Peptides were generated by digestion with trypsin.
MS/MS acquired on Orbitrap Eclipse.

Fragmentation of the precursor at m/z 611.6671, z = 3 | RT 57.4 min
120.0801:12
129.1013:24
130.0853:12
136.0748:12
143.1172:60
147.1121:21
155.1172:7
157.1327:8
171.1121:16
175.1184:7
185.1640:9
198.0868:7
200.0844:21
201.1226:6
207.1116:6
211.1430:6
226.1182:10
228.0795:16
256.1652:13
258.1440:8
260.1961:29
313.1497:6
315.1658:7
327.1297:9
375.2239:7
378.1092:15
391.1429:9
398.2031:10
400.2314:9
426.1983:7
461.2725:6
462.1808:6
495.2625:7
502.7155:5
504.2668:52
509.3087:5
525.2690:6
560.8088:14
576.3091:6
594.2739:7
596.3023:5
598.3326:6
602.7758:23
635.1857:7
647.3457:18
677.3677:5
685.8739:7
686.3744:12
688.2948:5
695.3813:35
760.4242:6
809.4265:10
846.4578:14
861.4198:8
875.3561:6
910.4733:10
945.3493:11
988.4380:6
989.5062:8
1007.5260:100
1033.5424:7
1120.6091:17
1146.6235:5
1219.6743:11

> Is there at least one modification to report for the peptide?
None.

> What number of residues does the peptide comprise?
Number of residues: 18.

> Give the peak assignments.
{"129.1013": "y1-H2O", "130.0853": "y1-NH3", "143.1172": "a2", "147.1121": "y1", "171.1121": "b2", "211.1430": "internal LP", "256.1652": "internal GVV", "258.1440": "internal TGV", "260.1961": "y2", "313.1497": "internal PTN", "315.1658": "internal SNL", "461.2725": "y4", "495.2625": "y9-H2O++", "504.2668": "y9++", "560.8088": "y10++", "596.3023": "b7-H2O", "598.3326": "y5", "677.3677": "y6-H2O", "695.3813": "y6", "809.4265": "y7", "910.4733": "y8", "989.5062": "y9-H2O", "1007.5260": "y9", "1120.6091": "y10", "1219.6743": "y11"}

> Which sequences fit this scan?
  GLEGTGVVLPTNPHSNLK, 99%

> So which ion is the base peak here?
m/z 1007.5260, ion y9, the last 9 residues (PTNPHSNLK), charge 1+.